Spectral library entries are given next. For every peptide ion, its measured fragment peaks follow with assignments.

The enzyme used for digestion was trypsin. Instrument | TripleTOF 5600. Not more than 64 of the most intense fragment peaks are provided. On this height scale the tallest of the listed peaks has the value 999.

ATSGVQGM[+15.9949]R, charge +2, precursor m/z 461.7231
113.07 166
155.08 166 b2-H2O
161.08 168
175.12 250 y1
228.10 166
254.12 166 y4 2+
315.19 166
317.15 166 b4
324.99 190
341.02 833
366.67 166 y7-H2O 2+
379.17 333 y3
388.23 189
426.21 250 y8 2+
429.10 250
443.25 250
445.12 355
507.23 666 y4
593.31 166
599.31 250
663.31 251
686.37 583
750.36 334 y7
922.44 999 parent
Confidence: 99%